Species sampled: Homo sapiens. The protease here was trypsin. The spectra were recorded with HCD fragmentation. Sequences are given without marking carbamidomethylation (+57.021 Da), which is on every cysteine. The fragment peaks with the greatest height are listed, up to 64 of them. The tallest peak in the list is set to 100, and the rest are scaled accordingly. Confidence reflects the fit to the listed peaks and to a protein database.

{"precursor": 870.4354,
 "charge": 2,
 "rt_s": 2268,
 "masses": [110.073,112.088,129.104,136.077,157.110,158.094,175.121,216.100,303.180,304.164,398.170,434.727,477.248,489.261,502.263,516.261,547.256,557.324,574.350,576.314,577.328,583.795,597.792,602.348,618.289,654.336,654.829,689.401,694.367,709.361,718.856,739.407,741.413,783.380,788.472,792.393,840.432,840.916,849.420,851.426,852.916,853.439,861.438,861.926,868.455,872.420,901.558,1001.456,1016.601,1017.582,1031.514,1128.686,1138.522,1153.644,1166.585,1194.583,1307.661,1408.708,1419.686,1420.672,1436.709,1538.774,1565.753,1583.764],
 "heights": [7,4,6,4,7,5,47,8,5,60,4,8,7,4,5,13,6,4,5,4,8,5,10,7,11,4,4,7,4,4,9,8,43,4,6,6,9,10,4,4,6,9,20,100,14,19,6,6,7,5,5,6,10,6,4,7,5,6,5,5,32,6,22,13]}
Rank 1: RFGQIHEYYLEQ(deam)R, 99%
Modified residues: deamidation on Q12 | Error: +7.8 ppm | Share of listed intensity explained: 69% | Bonds covered: 10 of 12 | Observed mass: 1738.856 Da
Annotated peaks: 110.073 (immonium H), 112.088 (immonium R-NH3), 136.077 (immonium Y), 157.110 (y1-H2O+), 158.094 (y1-NH3+), 175.121 (y1+), 304.164 (y2+), 434.727 (b7++), 489.261 (b4+), 516.261 (b8++), 574.350 (a5+), 597.792 (b9++), 602.348 (b5+), 654.336 (b10++), 709.361 (y5+), 718.856 (b11++), 739.407 (b6+), 783.380 (b12++), 792.393 (y12++), 851.426 (b7-NH3+), 861.438 (parent-H2O++), 861.926 (parent-NH3++), 868.455 (b7+), 872.420 (y6+), 1001.456 (y7+), 1031.514 (b8+), 1138.522 (y8+), 1166.585 (a9+), 1194.583 (b9+), 1307.661 (b10+), 1408.708 (a11+), 1419.686 (b11-NH3+), 1436.709 (b11+), 1565.753 (b12+), 1583.764 (y12+)